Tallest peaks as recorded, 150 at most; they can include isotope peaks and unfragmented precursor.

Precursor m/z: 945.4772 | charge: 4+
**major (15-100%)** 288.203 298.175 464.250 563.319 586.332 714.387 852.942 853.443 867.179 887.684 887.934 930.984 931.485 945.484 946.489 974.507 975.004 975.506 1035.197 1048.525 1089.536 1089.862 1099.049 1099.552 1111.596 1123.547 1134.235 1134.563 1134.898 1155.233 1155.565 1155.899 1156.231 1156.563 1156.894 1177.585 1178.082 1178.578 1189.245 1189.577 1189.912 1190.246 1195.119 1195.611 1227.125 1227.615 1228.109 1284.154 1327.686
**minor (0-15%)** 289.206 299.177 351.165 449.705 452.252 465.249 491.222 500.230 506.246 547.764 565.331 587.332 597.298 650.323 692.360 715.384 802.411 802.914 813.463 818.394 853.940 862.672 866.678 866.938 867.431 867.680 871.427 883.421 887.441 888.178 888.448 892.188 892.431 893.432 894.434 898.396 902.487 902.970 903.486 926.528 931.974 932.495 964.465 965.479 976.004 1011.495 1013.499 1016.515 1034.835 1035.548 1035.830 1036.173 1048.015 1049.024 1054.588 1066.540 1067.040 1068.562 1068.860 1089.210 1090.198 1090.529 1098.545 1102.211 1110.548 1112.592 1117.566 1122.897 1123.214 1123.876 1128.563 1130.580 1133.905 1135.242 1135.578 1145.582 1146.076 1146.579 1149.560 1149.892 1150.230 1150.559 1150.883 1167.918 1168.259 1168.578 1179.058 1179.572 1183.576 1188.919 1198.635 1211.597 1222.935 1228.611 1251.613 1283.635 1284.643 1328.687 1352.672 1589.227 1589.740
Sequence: LTTPTYGDLNHLVSATM(+15.99)SGVTTCLRFPGQLNADLR
Confidence: very high
Alternative assignments: n/a
Modified residues: oxidation on M17
Formula: C163H264N46O53S2
Monoisotopic mass: 3777.8818 Da
Mass error: -0.6 ppm
Explained intensity: 47%
Bond coverage: 17 of 34
Measured neutral mass: 3777.880 Da
Residues whose order the peaks leave open: L1-T2, G7-H11, S14-A15, T22-R25, F26-D33, L34-R35
Explained peaks: 288.203 y2, 289.206 y2 isotope, 298.175 b3-H2O, 299.177 b3-H2O isotope, 802.411 y14^2+, 802.914 y14^2+ isotope, 818.394 y23^3+, 852.942 y15^2+, 853.443 y15^2+ isotope, 853.940 y15^2+ 2nd isotope, 866.678 y32^4+, 902.487 y16^2+, 930.984 y17^2+, 931.485 y17^2+ isotope, 974.507 y18^2+, 975.004 y18^2+ isotope, 975.506 y18^2+ 2nd isotope, 976.004 y18^2+ 3rd isotope, 1034.835 y29^3+, 1048.015 y19^2+, 1048.525 y19^2+ isotope, 1049.024 y19^2+ 2nd isotope, 1066.540 y20-CH4SO^2+, 1067.040 y20-CH4SO^2+ isotope, 1089.210 y30^3+, 1089.536 y20-H2O^2+, 1098.545 y20^2+, 1099.049 y20^2+ isotope, 1099.552 y20^2+ 2nd isotope, 1122.897 y31^3+, 1130.580 y10, 1145.582 y22-CH4SO^2+, 1146.076 y22-CH4SO^2+ isotope, 1146.579 y22-CH4SO^2+ 2nd isotope, 1155.233 y32^3+, 1155.565 y32^3+ isotope, 1155.899 y32^3+ 2nd isotope, 1156.231 y32^3+ 3rd isotope, 1168.578 y22-H2O^2+, 1177.585 y22^2+, 1178.082 y22^2+ isotope, 1178.578 y22^2+ 2nd isotope, 1188.919 y33^3+, 1189.245 y33^3+ isotope, 1189.577 y33^3+ 2nd isotope, 1189.912 y33^3+ 3rd isotope, 1195.119 y23-CH4SO^2+, 1195.611 y23-CH4SO^2+ isotope, 1227.125 y23^2+, 1283.635 y24^2+

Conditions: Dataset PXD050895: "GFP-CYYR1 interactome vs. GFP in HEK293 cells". The biological source of the sample is Homo sapiens. Recorded for this sample: strain: HEK293; material: cell lysate; extract: GFP-Trap affinity pull-down. Enzymatic digestion was performed using trypsin. The instrument was Q Exactive HF-X, and the fragmentation method was HCD.